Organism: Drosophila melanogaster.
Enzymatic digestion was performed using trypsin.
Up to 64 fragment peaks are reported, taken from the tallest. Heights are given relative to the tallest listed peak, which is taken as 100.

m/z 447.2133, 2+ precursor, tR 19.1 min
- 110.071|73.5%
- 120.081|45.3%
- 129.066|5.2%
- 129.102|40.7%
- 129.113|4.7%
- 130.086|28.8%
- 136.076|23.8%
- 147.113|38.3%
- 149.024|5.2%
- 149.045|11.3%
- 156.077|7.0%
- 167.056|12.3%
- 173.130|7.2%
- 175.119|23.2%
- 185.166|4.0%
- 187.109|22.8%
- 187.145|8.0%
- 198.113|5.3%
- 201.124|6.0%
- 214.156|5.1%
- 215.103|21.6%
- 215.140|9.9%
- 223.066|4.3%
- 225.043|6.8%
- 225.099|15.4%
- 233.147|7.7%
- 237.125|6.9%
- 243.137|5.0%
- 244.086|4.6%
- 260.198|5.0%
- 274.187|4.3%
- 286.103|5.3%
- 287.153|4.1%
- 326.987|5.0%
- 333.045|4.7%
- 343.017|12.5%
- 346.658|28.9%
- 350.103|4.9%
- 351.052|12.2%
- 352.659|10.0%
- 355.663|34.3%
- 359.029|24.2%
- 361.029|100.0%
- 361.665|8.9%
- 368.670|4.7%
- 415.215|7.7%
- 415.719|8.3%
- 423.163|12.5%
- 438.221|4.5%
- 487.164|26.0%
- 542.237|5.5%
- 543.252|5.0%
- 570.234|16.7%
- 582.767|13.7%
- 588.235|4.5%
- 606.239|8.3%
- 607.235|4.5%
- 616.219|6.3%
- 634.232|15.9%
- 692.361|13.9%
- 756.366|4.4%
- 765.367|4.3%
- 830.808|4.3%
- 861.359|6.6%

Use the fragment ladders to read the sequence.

The neutral mass calculated from the precursor m/z 447.2133 and charge 2+ is 892.412 Da.

y ladder, read from the C-terminal end, beginning with water plus a proton (19.018):
y1 147.113: +128.095 = K
y2 260.198: +113.085 = L/I
y? 756.366: +496.168 = a gap, not read here
From: last y ion; to: whole peptide (MH+); difference: 137.05 = H

We read the b series from the N-terminus, starting from a proton (1.007):
b2 225.099: +224.092 = maybe H + S; order not shown
b4 487.164: +262.065 = maybe D + M(+15.99), or M + M; order not shown
b5 634.232: +147.068 = F
What remains between the final b ion and the whole peptide (MH+, less water)? 241.18 = maybe K + L/I; order not shown

Joining the ladders at b 225.099 and y 756.366: 87.04 = S

What the steps support is HS{262.065}FLK; they leave the rest open. I and L are not distinguished.

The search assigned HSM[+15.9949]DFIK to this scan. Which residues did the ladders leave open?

Gap 262.065 -> M[+15.9949]D (262.062)
Peptide mass: 892.411 Da (calculated).

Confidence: firm
Assignments: imm(H) = 110.071 | imm(F) = 120.081 | y(1)-H2O = 129.102 | y(1)-NH3 = 130.086 | y(1) = 147.113 | b(2) = 225.099 | b(4)²⁺ = 244.086 | y(2) = 260.198 | internal SM[+15.9949]D = 350.103 | p-CH4SO²⁺ = 415.215 | p-CH4SO²⁺+i = 415.719 | b(4)-CH4SO = 423.163 | b(4) = 487.164 | b(5)-CH4SO = 570.234 | a(5) = 606.239 | b(5)-H2O = 616.219 | b(5) = 634.232 | y(6)-CH4SO = 692.361 | y(6) = 756.366